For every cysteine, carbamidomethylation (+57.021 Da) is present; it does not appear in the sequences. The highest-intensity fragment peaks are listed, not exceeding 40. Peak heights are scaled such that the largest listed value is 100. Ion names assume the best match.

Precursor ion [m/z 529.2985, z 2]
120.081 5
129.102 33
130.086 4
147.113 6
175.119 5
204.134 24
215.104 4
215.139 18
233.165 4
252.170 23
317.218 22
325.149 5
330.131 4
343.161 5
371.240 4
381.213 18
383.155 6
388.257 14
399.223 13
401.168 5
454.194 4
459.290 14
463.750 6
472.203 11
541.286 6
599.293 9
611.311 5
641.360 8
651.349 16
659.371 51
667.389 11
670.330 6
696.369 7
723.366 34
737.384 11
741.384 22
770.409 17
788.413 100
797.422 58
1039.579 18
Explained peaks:
y8: 788.41
y7: 659.37
b7-H2O: 723.37
y1-H2O: 129.10
y2: 204.13
b2-H2O: 252.17
y3: 317.22
b7: 741.38
b3-H2O: 381.21
y8-H2O: 770.41
y4: 388.26
y5: 459.29
b3: 399.22
y7-H2O: 641.36
y1: 147.11
int EAAA: 343.16
int EEAA: 401.17
y1-NH3: 130.09
int EEA: 330.13
Peptide: (+27.99)-LKEEAAALGK, 90%
Chemical formula: C46H80N12O16
Theoretical neutral mass: 1056.5815 Da
Intensity explained: 66%
Cleavages seen: 7 of 9
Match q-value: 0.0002
Observed mass: 1056.582 Da
Residues whose order the peaks leave open: L1-K2, E4-A5

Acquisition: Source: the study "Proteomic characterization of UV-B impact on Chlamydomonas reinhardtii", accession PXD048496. In terms of species, the sample is from Chlamydomonas reinhardtii. Conditions of this sample: material: cells, membrane-enriched pellet; treatment: control (UV-B blocked); time: 16 h; medium: High Salt Medium. The peptides result from digestion with trypsin. Recorded on Q Exactive HF.